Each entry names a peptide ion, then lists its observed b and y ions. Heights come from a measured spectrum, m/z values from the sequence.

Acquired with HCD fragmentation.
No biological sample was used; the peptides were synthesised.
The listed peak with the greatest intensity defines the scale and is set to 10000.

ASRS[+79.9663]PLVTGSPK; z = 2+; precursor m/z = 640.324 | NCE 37
147.113:1899 = y(1)
159.076:200 = b(2)
244.166:10000 = y(2)
331.198:1100 = y(3)
388.219:700 = y(4)
399.740:200 = y(8)^2
489.267:1300 = y(5)
588.335:400 = y(6)
701.419:200 = y(7)
798.472:600 = y(8)
1121.571:200 = y(10)

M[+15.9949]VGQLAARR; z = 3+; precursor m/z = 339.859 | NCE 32
166.114:100 = y(2)^2
175.119:8701 = y(1)
201.632:200 = y(3)^2
237.151:1600 = y(4)^2
247.111:200 = b(2)
293.693:2400 = y(5)^2
331.220:200 = y(2)
357.722:1600 = y(6)^2
386.233:10000 = y(7)^2
402.257:700 = y(3)
435.767:2100 = y(8)^2
473.294:1899 = y(4)
586.378:1100 = y(5)

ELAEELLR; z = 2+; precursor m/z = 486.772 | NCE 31
175.119:2200 = y(1)
243.134:1400 = b(2)
288.203:1801 = y(2)
314.171:200 = b(3)
401.287:2900 = y(3)
443.214:300 = b(4)
530.330:6001 = y(4)
659.372:5298 = y(5)
730.409:10000 = y(6)
843.493:500 = y(7)

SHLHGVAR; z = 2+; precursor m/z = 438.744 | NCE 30
175.119:2900 = y(1)
225.098:10000 = b(2)
246.156:500 = y(2)
270.156:700 = y(5)^2
326.698:500 = y(6)^2
338.182:3201 = b(3)
345.224:400 = y(3)
395.228:1300 = y(7)^2
402.246:3301 = y(4)
475.241:200 = b(4)
539.305:7798 = y(5)
652.389:6299 = y(6)

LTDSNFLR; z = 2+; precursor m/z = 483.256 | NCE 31
175.119:1000 = y(1)
215.139:1500 = b(2)
288.203:400 = y(2)
435.271:600 = y(3)
549.314:800 = y(4)
636.346:4299 = y(5)
751.373:10000 = y(6)
852.421:6299 = y(7)

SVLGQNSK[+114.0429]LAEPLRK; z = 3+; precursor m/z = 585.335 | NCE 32
147.113:500 = y(1)
187.108:5898 = b(2)
257.179:500 = y(4)^2
300.192:500 = b(3)
303.214:600 = y(2)
357.213:200 = b(4)
413.761:200 = y(7)^2
416.298:200 = y(3)
513.351:7500 = y(4)
534.830:500 = y(8)^2
578.346:900 = y(9)^2
635.367:2000 = y(10)^2
642.393:3301 = y(5)
699.397:1500 = y(11)^2
713.430:4900 = y(6)
727.907:8599 = y(12)^2
784.449:10000 = y(13)^2
826.515:3899 = y(7)
1068.652:1000 = y(8)
1155.684:1000 = y(9)
1269.727:800 = y(10)

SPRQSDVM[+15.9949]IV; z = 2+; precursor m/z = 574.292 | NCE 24
118.086:100 = y(1)
231.170:2300 = y(2)
341.193:100 = b(3)
378.206:700 = y(3)
385.693:500 = b(7)^2
459.211:10000 = b(8)^2
515.753:4399 = b(9)^2
556.284:200 = b(5)
671.311:700 = b(6)
770.379:1899 = b(7)
917.415:6602 = b(8)
1030.499:500 = b(9)

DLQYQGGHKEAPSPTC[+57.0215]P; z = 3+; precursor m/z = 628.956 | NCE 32
116.071:10000 = y(1)
229.118:2400 = b(2)
276.101:2500 = y(2)
357.177:2600 = b(3)
474.202:300 = y(4)
520.240:600 = b(4)
562.264:300 = y(10)^2
578.773:100 = b(10)^2
614.291:400 = b(11)^2
619.285:200 = y(12)^2
648.299:100 = b(5)
662.818:300 = b(12)^2
706.334:1000 = b(13)^2
762.342:300 = b(7)
764.846:200 = y(14)^2
805.384:500 = b(15)^2
885.417:200 = y(16)^2
1123.520:200 = y(10)
1156.538:200 = b(10)
1227.575:400 = b(11)

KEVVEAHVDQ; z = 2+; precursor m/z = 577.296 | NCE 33
147.076:5000 = y(1)
258.145:2500 = b(2)
262.103:6365 = y(2)
357.213:3183 = b(3)
361.172:1136 = y(3)
397.214:7048 = b(7)^2
456.282:1136 = b(4)
498.231:4772 = y(4)
504.261:10000 = b(9)^2
513.249:2728 = y(9)^2
569.268:5228 = y(5)
585.324:1364 = b(5)
656.361:2728 = b(6)
698.310:3865 = y(6)
793.420:4545 = b(7)
797.379:4317 = y(7)
892.489:2728 = b(8)
896.447:5910 = y(8)
1007.516:2046 = b(9)
1025.490:4093 = y(9)

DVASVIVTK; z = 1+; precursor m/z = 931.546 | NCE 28
147.113:417 = y(1)
215.103:833 = b(2)
248.160:1666 = y(2)
286.140:1528 = b(3)
347.229:4722 = y(3)
373.172:3057 = b(4)
460.313:6113 = y(4)
472.240:7637 = b(5)
559.381:1250 = y(5)
585.324:10000 = b(6)
646.413:1666 = y(6)
684.393:2917 = b(7)
717.451:1389 = y(7)
785.440:1250 = b(8)
816.519:695 = y(8)

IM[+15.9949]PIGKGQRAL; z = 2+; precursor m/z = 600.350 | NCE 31
261.127:2600 = b(2)
358.180:200 = b(3)
365.222:300 = y(7)^2
421.764:200 = y(8)^2
470.290:8101 = y(9)^2
471.264:200 = b(4)
534.803:200 = b(10)^2
543.808:1600 = y(10)^2
544.320:1801 = y(5)
672.415:300 = y(6)
729.437:3000 = y(7)
842.521:200 = y(8)
939.573:10000 = y(9)